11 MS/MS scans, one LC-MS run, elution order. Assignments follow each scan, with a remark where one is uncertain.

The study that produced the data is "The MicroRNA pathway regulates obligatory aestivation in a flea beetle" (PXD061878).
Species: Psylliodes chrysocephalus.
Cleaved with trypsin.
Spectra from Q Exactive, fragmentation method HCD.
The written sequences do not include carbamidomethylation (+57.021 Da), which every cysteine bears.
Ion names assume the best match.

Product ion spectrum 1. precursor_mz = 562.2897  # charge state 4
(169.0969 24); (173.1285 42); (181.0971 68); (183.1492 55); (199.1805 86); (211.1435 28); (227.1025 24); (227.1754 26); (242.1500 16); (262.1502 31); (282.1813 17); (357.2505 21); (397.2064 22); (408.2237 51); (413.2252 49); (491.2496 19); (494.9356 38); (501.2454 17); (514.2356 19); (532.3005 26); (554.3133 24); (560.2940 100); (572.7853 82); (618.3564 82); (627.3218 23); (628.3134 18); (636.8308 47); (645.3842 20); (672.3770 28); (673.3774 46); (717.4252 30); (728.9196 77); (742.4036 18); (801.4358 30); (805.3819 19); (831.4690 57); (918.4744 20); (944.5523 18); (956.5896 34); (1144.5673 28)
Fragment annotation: y7+ (805.3819), y8+ (918.4744), y10+ (1144.5673), y10++ (572.7853), b4+ (413.2252), b5+ (560.2940), b6+ (673.3774), b7+ (801.4358), a5+ (532.3005), a6+ (645.3842), internal-LGEP (397.2064)
Putative IDs:
1. RGQAFIQLGEPELASHDFTK isolated at M+2 - very likely
Molecular formula: C100H154N28O31 | Theoretical neutral mass: 2243.1335 Da | Bonds covered: 7 of 19 | Order taken from the database: R1-A4, L8-E10, P11-E12, A14-K20

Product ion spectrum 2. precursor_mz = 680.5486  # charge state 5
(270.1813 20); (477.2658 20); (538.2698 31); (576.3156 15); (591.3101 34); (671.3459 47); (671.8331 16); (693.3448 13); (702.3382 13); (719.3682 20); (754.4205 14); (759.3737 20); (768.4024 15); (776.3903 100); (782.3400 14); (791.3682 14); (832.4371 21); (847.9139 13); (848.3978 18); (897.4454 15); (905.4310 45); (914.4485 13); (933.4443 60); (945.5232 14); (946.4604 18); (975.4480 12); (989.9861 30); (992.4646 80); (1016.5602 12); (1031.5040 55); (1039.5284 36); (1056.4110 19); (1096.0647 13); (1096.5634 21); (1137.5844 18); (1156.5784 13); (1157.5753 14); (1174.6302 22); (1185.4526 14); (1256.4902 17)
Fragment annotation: y5+ (477.2658), y6+ (591.3101), y7+ (719.3682), y8+ (776.3903), y9+ (905.4310), y10+ (992.4646), b3+ (270.1813), b11+ (1096.5634), b19++ (1039.5284), b19+++ (693.3448), b20++ (1096.0647), y7-NH3+ (702.3382), b21-H2O++ (1137.5844)
Putative IDs:
1. VIGLNGNIGEERPHEIFSDLTISEGQNSGSVK isolated at M+2 - very likely
Molecular formula: C145H234N42O52 | Theoretical neutral mass: 3395.6957 Da | Bonds covered: 10 of 31 | Order taken from the database: V1-G3, L4-E11, R12-D19, T21-I22, S28-K32

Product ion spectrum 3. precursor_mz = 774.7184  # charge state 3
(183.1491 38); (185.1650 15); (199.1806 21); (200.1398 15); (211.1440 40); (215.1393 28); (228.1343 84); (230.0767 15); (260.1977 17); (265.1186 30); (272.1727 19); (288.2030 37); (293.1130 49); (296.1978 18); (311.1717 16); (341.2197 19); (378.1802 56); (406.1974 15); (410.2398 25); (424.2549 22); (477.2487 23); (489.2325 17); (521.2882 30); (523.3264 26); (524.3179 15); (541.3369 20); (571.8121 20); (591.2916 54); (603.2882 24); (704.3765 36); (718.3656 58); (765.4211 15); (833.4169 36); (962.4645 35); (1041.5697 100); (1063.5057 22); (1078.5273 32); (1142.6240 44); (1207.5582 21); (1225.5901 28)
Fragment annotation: y3+ (378.1802), y4+ (477.2487), y5+ (591.2916), y6+ (704.3765), y7+ (833.4169), y8+ (962.4645), y9+ (1063.5057), y11+ (1207.5582), b2+ (228.1343), b3+ (341.2197), b5+ (541.3369), b4-H2O+ (424.2549), b5-H2O+ (523.3264), a2+ (200.1398)
Putative IDs:
1. INLTVINDETGSTEEINVCAK isolated at M+2 - near certain
Molecular formula: C96H162N26O38S | Theoretical neutral mass: 2319.1264 Da | Bonds covered: 11 of 20 | Order taken from the database: I1-N2, T4-V5, I6-T10, G11-S12, C19-K21

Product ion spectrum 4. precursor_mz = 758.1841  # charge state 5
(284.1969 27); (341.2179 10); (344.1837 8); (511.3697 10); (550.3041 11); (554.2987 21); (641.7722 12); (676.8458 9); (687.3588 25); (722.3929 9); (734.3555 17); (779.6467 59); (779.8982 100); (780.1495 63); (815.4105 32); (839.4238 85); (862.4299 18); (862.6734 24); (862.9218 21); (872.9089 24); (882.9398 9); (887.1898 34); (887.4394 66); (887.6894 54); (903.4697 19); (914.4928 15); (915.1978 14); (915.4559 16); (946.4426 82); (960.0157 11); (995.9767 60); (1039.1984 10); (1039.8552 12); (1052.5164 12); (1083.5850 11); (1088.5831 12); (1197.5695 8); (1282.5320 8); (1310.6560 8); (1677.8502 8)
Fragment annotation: y4+ (550.3041), y5+ (687.3588), y5++ (344.1837), y6+ (815.4105), y7+ (914.4928), y11++ (676.8458), y12++ (734.3555), y14+ (1677.8502), y14++ (839.4238), y15++ (903.4697), y16++ (960.0157), y18+++ (722.3929), y26+++ (1039.1984), b3+ (341.2179)
Putative IDs:
1. LQVDTDPPHDYNQVFVLKPLN(+0.98)GSFFVQHDIFR - very likely
Molecular formula: C176H256N44O50 | Theoretical neutral mass: 3785.8842 Da | Bonds covered: 12 of 31 | Order taken from the database: L1-V3, D4-D6, P7-V14, F15-V16, P19-L20, G22-F25, D29-R32

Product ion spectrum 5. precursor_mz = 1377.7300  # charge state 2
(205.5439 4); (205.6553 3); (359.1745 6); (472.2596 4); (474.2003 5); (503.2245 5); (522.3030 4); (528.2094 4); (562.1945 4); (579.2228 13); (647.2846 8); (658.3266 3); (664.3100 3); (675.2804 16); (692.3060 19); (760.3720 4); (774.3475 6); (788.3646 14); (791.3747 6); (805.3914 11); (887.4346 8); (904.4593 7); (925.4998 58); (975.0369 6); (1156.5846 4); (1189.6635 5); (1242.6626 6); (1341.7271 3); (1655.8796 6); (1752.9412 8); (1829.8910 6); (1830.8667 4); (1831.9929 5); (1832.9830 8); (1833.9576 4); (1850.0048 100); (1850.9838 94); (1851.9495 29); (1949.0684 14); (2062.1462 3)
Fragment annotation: y4+ (522.3030), y10+ (1242.6626), y11+ (1341.7271), y15+ (1655.8796), y16+ (1752.9412), y17+ (1850.0048), y17++ (925.4998), y18+ (1949.0684), y18++ (975.0369), y19+ (2062.1462), b5+ (579.2228), b6+ (692.3060), b7+ (805.3914), b8+ (904.4593), y17-H2O+ (1831.9929), b5-NH3+ (562.1945), b6-NH3+ (675.2804), b7-NH3+ (788.3646), b8-NH3+ (887.4346), a6+ (664.3100), internal-NML (359.1745), internal-NMLI (472.2596), internal-DNML (474.2003), y17-H2O+ M+1 (1832.9830)
Putative IDs:
1. AFDNMLIVPPGSGIVHQVNLEYLAR isolated at M+1 - very likely
Molecular formula: C125H197N33O35S | Theoretical neutral mass: 2752.4371 Da | Bonds covered: 9 of 24 | Order taken from the database: A1-M5, G11-I14, H16-E21, Y22-R25

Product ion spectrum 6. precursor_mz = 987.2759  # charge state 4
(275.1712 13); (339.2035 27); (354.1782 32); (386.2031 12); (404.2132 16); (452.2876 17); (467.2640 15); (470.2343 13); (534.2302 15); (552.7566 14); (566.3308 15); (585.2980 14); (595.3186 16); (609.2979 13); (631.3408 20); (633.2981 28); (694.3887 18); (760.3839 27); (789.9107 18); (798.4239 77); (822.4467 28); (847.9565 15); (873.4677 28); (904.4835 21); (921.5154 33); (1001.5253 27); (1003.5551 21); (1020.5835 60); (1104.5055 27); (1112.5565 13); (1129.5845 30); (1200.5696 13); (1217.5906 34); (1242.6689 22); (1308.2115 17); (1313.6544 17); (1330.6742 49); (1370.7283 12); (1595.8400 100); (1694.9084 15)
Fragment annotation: y2+ (275.1712), y3+ (404.2132), y5+ (631.3408), y6+ (760.3839), y7+ (873.4677), y8+ (1001.5253), y9+ (1129.5845), y10+ (1242.6689), y11+ (1370.7283), y13+ (1595.8400), y13++ (798.4239), y14+ (1694.9084), y14++ (847.9565), y22++ (1308.2115), b5+ (534.2302), b6+ (633.2981), b10+ (1104.5055), b11+ (1217.5906), b12+ (1330.6742), y3-H2O+ (386.2031), y9-NH3+ (1112.5565), y13-NH3++ (789.9107), b11-NH3+ (1200.5696), b12-NH3+ (1313.6544), internal-IPQ (339.2035), internal-PQQ (354.1782), internal-QIIP (452.2876), internal-PQQL (467.2640), internal-NQQV (470.2343), internal-PQILN (566.3308), internal-PQQLQ (595.3186), internal-PQILNQ (694.3887)
Putative IDs:
1. GQQGYVSQQQIIPQILNQQVVPQQLQQLENLEQK isolated at M+1 - very likely
Molecular formula: C172H282N50O56 | Theoretical neutral mass: 3944.0756 Da | Bonds covered: 16 of 33 | Order taken from the database: G1-Y5, S7-Q10, P13-V20, P22-Q23, N30-L31, Q33-K34

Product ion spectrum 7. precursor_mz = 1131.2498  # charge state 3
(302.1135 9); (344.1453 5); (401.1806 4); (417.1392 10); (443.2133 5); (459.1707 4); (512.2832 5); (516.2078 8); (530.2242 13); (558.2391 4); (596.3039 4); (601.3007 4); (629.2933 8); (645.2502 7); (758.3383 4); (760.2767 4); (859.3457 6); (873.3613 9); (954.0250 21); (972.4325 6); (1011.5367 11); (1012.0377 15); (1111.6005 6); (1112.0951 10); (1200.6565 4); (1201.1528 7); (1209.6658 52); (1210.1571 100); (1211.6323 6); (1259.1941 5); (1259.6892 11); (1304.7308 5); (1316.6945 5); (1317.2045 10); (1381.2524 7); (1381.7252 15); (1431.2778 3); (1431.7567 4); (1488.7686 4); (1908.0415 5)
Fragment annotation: y5+ (596.3039), y12+ (1304.7308), y18++ (954.0250), y19++ (1011.5367), y21++ (1111.6005), y23++ (1209.6658), y24++ (1259.1941), y25++ (1316.6945), b4+ (530.2242), b5+ (629.2933), b6+ (758.3383), b7+ (873.3613), b8+ (972.4325), y23-H2O++ (1200.6565), y23-NH3++ (1201.1528), a5+ (601.3007), internal-DVE (344.1453), internal-WDV (401.1806), internal-DWD (417.1392), internal-VEDV (443.2133), internal-DVED (459.1707), internal-DWDV (516.2078), y19++ M+1 (1012.0377), y21++ M+1 (1112.0951), y23++ M+1 (1210.1571), y24++ M+1 (1259.6892), y25++ M+1 (1317.2045)
Putative IDs:
1. IDWDVEDVPVTVN(+0.98)GLGFIDRPLAATVSNTFK isolated at M+2 - very likely
Molecular formula: C154H237N37O49 | Theoretical neutral mass: 3388.7191 Da | Bonds covered: 10 of 30 | Order taken from the database: I1-D4, P9-V10, T11-V12, G14-D19, R20-V26, S27-K31

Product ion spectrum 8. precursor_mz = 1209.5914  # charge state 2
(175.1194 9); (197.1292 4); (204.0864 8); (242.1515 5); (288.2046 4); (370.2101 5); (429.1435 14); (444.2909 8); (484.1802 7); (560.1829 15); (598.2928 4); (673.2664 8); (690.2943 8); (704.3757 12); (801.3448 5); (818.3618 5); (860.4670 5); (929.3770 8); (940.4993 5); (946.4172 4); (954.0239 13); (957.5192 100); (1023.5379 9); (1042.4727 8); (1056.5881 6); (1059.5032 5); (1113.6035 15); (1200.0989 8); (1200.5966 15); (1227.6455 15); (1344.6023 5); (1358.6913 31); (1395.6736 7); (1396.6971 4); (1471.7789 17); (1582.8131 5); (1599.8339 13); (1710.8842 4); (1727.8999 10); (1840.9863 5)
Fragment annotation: y1+ (175.1194), y2+ (288.2046), y4+ (444.2909), y6+ (704.3757), y8+ (860.4670), y9+ (957.5192), y10+ (1056.5881), y11+ (1113.6035), y12+ (1227.6455), y13+ (1358.6913), y14+ (1471.7789), y15+ (1599.8339), y16+ (1727.8999), y17+ (1840.9863), b6+ (690.2943), b7+ (818.3618), b8+ (946.4172), b9+ (1059.5032), y9-NH3+ (940.4993), y15-NH3+ (1582.8131), y16-NH3+ (1710.8842), b4-NH3+ (429.1435), b5-NH3+ (560.1829), b6-NH3+ (673.2664), b8-NH3+ (929.3770), b9-NH3+ (1042.4727), p-H2O++ (1200.0989), p-NH3++ (1200.5966), internal-VP (197.1292), internal-LQ (242.1515), internal-LQQ (370.2101)
Putative IDs:
1. QMEGMLQQIMNGVPGVMEGVLR isolated at M+1 - near certain
Molecular formula: C101H173N29O31S4 | Theoretical neutral mass: 2416.1735 Da | Bonds covered: 14 of 21 | Order taken from the database: Q1-M5, G15-V16, M17-E18, G19-V20

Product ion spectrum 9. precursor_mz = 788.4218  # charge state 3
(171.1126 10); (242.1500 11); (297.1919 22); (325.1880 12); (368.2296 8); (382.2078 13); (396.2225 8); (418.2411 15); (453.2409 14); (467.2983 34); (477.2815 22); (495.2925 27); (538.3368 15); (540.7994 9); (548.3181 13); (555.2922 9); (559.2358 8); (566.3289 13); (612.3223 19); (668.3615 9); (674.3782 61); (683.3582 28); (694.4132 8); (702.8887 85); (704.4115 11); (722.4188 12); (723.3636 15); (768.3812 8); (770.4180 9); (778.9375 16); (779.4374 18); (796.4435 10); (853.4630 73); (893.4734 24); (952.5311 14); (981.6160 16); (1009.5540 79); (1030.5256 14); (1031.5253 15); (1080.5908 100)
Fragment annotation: no assignments
Putative IDs: no reliable match

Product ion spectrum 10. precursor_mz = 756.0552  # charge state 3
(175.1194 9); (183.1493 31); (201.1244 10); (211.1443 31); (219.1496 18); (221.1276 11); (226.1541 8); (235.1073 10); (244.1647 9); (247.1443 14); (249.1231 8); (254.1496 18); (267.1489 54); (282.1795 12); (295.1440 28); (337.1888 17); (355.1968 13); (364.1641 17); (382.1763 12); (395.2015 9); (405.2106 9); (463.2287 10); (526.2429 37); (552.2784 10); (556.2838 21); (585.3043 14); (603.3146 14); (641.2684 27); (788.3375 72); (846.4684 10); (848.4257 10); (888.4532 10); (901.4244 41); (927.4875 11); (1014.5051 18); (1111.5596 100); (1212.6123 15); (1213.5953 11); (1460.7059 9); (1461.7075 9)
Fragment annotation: y1+ (175.1194), y3+ (395.2015), y4+ (526.2429), y5+ (641.2684), y6+ (788.3375), y7+ (901.4244), y8+ (1014.5051), y9+ (1111.5596), y9++ (556.2838), y10+ (1212.6123), y12+ (1460.7059), b2+ (295.1440), b3+ (382.1763), b5+ (552.2784), y15-H2O++ (848.4257), b3-H2O+ (364.1641), b4-H2O+ (463.2287), b9-H2O+ (888.4532), a2+ (267.1489), internal-PL-CO (183.1493), internal-VT (201.1244), internal-PL (211.1443), internal-TF-CO (221.1276), internal-FS (235.1073), internal-TF (249.1231), internal-PGV (254.1496), internal-SVAP (355.1968), internal-FSVA (405.2106), internal-PGVTFT (603.3146), y12+ M+1 (1461.7075)
Putative IDs:
1. FFSVAPGVTFTPLIFDMYGR isolated at M+1 - near certain
Molecular formula: C110H157N23O27S | Theoretical neutral mass: 2264.1340 Da | Bonds covered: 13 of 19 | Order taken from the database: V4-A5, P6-V8, T9-F10, Y18-G19

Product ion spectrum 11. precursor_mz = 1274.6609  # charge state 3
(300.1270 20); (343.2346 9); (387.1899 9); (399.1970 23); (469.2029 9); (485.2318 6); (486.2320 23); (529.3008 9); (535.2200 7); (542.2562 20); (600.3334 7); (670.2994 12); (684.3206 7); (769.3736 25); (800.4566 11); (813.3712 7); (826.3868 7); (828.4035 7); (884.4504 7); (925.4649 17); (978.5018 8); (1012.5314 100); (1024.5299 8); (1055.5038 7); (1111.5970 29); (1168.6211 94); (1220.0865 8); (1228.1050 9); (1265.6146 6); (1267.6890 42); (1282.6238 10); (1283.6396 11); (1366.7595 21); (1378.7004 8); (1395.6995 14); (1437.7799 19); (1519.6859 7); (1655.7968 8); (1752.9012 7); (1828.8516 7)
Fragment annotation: y3+ (343.2346), y5+ (529.3008), y6+ (600.3334), y8+ (800.4566), y10+ (1012.5314), y11+ (1111.5970), y12+ (1168.6211), y13+ (1267.6890), y14+ (1366.7595), y15+ (1437.7799), b3+ (300.1270), b4+ (399.1970), b5+ (486.2320), b7+ (684.3206), b8+ (813.3712), b10+ (1055.5038), b12+ (1282.6238), b13+ (1395.6995), b15+ (1655.7968), b5-NH3+ (469.2029), b12-NH3+ (1265.6146), b13-NH3+ (1378.7004), internal-GITD (387.1899)
Putative IDs:
1. GNQVSPTELENLIMEIEGITDVAVVGVPDSLAGEVPK isolated at M+2 - near certain
Molecular formula: C166H275N41O59S | Theoretical neutral mass: 3818.9500 Da | Bonds covered: 19 of 36 | Order taken from the database: G1-Q3, P6-T7, L9-E10, N11-L12, M14-E15, I16-V22, P28-D29, S30-L31, G33-E34, V35-K37